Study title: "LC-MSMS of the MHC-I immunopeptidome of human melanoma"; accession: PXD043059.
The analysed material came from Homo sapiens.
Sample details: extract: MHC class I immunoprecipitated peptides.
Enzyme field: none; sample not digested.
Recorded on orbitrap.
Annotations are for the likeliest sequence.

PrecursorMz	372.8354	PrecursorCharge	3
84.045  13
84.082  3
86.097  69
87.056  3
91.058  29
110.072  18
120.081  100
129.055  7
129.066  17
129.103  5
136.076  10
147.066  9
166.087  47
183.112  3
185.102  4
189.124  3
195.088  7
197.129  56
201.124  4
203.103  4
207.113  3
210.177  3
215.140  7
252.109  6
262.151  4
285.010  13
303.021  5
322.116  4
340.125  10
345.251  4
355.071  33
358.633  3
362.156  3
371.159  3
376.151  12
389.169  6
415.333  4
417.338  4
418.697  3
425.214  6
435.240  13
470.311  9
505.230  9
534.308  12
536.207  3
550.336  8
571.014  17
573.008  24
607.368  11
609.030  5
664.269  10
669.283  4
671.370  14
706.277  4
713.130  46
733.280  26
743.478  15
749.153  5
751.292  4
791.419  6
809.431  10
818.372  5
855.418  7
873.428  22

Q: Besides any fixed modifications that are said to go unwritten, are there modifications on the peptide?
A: Yes, record oxidation on M4.

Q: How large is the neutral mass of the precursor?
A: Result 1115.484 Da; calc: (m/z − 1.00728) × 3.

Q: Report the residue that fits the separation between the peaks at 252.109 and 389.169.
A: The observed gap, 137.060, agrees with the residue mass of histidine (H), 137.059.

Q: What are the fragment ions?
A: 166.087 y1 +F | 252.109 b2 +NH | 389.169 b3 +H | 195.088 b3++ | 536.207 b4 +M(+15.99) | 664.269 b5 +Q | 751.292 b6 +S | 376.151 b6++ | 371.159 b3-H2O | 733.280 b6-H2O | 87.056 a1 | 84.045 immonium Q-NH3 | 86.097 immonium L/I | 110.072 immonium H | 120.081 immonium F

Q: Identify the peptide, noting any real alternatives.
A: NHHM(+15.99)QSISF
Probability: 0.99
Alternative assignments: none

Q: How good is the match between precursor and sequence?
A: With a calculated m/z of 372.8346, the error comes to +2.3 ppm.

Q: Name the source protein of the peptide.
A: SHC-transforming protein 1 (SHC1, P29353), residues 254 to 262; it is shared, with other genes numbering 1.